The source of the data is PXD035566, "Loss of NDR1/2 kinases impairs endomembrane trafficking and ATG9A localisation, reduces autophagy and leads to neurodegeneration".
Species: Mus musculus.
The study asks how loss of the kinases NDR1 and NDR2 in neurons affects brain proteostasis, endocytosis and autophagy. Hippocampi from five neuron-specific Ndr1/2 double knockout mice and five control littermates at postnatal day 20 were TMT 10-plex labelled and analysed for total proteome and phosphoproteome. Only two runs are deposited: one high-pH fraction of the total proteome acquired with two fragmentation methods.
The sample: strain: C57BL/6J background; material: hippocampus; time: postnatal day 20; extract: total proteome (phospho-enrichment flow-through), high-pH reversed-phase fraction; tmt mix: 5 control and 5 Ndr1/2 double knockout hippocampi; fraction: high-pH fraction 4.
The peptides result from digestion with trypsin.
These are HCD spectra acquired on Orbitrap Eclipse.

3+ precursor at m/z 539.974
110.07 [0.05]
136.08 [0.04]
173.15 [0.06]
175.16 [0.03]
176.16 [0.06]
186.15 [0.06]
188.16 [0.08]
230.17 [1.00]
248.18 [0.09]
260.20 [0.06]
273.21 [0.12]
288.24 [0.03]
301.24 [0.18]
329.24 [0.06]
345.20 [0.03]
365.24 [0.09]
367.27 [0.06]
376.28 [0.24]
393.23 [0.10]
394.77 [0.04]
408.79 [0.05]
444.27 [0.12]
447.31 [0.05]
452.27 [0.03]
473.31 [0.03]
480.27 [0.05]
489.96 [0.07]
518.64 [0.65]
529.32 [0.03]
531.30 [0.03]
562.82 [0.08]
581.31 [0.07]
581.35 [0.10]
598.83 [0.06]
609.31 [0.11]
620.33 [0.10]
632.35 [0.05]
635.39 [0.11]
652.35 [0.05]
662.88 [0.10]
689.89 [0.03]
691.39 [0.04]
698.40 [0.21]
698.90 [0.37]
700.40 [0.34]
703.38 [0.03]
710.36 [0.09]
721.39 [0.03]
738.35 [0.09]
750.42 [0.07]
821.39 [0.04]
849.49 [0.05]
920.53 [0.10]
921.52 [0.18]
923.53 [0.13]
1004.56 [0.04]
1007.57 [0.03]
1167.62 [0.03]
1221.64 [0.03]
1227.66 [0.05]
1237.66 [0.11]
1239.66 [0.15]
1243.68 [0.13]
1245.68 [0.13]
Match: [+229.1629]-YSEEM[+15.9949]K[+229.1629]K[+229.1629]
Est. probability: 90%
Formula: C63[13C]12H123N12[15N]3O21S; Monoisotopic mass: 1616.9052 Da; Share of listed intensity explained: 38%; Backbone bonds with an ion: 6 of 6; Observed mass: 1616.900 Da; Order taken from the database: none
Labelled peaks: 376.28: y1 | 367.27: y2(2+) | 393.23: b1 | 480.27: b2 | 609.31: b3 | 738.35: b4 | 821.39: b5-CH4SO | 365.24: a1 | 452.27: a2 | 581.31: a3 | 710.36: a4 | 518.64: prec-CH4SO(3+) | 136.08: imm. Y | 230.17: intact tag